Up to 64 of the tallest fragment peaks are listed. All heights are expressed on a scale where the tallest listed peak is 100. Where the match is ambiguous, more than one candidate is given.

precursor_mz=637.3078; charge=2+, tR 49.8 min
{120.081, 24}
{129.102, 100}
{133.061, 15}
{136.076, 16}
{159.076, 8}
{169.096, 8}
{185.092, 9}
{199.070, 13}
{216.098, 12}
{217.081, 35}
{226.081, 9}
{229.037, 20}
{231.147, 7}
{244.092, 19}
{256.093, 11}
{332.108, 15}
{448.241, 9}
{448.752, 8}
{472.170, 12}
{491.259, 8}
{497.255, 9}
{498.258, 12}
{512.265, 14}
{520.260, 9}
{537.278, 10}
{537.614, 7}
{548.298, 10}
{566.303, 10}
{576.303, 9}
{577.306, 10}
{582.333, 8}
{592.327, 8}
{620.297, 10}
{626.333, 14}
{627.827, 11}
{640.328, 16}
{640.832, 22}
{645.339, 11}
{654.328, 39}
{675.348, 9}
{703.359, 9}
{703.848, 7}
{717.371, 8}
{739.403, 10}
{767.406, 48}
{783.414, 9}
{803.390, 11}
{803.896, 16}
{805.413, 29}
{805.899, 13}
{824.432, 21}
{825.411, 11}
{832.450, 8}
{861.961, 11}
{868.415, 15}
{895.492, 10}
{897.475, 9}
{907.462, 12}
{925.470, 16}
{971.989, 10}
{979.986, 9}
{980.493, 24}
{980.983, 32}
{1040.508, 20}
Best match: KAFSGYLGTDQS - very high
Elemental formula: C56H84N14O20
Precursor error: +1.9 ppm
Intensity explained: 30%
Source protein: S-formylglutathione hydrolase (ESD, P10768)
Position in protein: 186-197
Taxon: Homo sapiens
Order taken from the database: K1-G5, Q11-S12
Fragment ions: 120.08 Imm-F; 136.08 Imm-Y; 216.10 y2-18; 217.08 y2-17; 332.11 y3-17; 491.26 b5; 620.30 y6; 626.33 a6; 654.33 b6; 767.41 b7; 824.43 b8; 907.46 b9-18; 925.47 b9; 1040.51 b10

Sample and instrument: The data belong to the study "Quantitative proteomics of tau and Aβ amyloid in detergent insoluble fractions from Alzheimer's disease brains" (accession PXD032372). Species sampled: Homo sapiens. Conditions of this sample: material: frontal cortex; clinical group: Alzheimer's disease. The proteins were cleaved with Lys-N. Which instrument and fragmentation? Orbitrap Eclipse and HCD.